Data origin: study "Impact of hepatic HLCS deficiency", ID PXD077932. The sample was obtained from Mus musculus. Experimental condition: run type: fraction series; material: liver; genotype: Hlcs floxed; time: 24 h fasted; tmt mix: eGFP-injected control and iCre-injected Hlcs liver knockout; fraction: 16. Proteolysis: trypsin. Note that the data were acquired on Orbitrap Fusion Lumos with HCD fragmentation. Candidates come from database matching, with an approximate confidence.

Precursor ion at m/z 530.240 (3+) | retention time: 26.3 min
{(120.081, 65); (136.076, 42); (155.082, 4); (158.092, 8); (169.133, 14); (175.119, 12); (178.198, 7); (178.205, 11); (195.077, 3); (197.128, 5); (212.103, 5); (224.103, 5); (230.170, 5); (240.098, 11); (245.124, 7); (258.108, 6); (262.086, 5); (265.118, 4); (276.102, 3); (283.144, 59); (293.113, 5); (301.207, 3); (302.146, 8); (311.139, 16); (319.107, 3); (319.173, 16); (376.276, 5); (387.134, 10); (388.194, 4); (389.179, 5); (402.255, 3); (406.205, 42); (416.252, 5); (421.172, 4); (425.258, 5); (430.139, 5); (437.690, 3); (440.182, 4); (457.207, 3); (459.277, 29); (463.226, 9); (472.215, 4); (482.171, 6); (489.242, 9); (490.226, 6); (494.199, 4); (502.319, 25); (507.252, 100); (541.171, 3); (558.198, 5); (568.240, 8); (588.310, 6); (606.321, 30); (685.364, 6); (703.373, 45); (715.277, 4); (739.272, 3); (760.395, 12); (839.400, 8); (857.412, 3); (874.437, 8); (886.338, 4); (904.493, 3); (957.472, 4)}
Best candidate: FYEQM(ox)NGPVTSGSR (99%)
Calculated monoisotopic mass: 1587.6988 Da; Intensity explained: 77%; Backbone bonds with an ion: 11 of 13; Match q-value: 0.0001; Source protein: Elongation factor 1-delta (Eef1d, P57776); Location: 25-38; Protein's organism: Mus musculus; Order taken from the database: F1-Y2, G12-S13
Marked peaks: 120.08 [Imm-F] | 136.08 [Imm-Y] | 155.08 [internal-GP] | 158.09 [y1-NH3] | 169.13 [internal-PV-CO] | 175.12 [y1] | 197.13 [internal-PV] | 240.10 [internal-EQ-H2O] | 245.12 [y2-NH3] | 258.11 [internal-EQ] | 262.09 [internal-M(ox)N] | 265.12 [internal-YE-CO] | 276.10 [internal-QM(ox)] | 283.14 [a2] | 293.11 [internal-YE] | 302.15 [y3-NH3] | 311.14 [b2] | 319.11 [internal-M(ox)NG] | 319.17 [y3] | 388.19 [y4-H2O] | 389.18 [y4-NH3] | 406.21 [y4] | 421.17 [internal-YEQ] | 440.18 [b3] | 489.24 [y5-H2O] | 490.23 [y5-NH3] | 507.25 [y5] | 568.24 [b4] | 588.31 [y6-H2O] | 606.32 [y6] | 685.36 [y7-H2O] | 703.37 [y7] | 715.28 [b5] | 760.40 [y8] | 857.41 [y9-NH3] | 874.44 [y9] | 886.34 [b7] | 957.47 [y10-CH4SO]